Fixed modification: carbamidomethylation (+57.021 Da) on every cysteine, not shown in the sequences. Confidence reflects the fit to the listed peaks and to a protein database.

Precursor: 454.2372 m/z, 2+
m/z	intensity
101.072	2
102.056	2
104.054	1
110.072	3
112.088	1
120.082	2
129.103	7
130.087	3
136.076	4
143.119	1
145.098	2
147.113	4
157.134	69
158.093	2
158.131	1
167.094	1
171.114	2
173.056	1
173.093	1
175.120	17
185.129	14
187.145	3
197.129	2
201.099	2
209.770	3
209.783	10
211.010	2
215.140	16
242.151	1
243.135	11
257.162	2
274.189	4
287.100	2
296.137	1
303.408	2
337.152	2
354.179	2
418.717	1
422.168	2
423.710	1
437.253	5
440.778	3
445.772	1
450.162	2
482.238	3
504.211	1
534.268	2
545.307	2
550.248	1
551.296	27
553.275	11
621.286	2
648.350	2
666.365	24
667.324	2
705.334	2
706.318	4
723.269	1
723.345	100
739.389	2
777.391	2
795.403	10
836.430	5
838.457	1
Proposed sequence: ALGDNYVR, probability 0.99
Mods: none
Elemental formula: C39H62N12O13
Precursor error: +4.3 ppm
Bonds covered: 7 of 7
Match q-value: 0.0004
Precursor neutral mass: 906.460 Da
Fragment ions:
Imm-R-NH3: 112.088
Imm-Y: 136.076
internal-LG-CO: 143.119
a2+: 157.134
y1-NH3+: 158.093
internal-LG: 171.114
internal-GD: 173.056
y1+: 175.120
b2+: 185.129
b3+: 242.151
y2-NH3+: 257.162
y2+: 274.189
internal-GDN: 287.100
y7++: 418.717
y3+: 437.253
internal-GDNY: 450.162
y4-NH3+: 534.268
y4+: 551.296
y6-H2O+: 705.334
y6-NH3+: 706.318
y6+: 723.345
y7+: 836.430

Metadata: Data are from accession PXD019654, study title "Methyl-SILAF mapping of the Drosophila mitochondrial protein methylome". Organism: Drosophila melanogaster. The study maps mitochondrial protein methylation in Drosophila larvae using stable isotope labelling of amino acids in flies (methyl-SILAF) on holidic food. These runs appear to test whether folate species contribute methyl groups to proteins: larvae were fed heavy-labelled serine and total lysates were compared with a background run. The protease used was trypsin. Spectra were acquired by HCD fragmentation.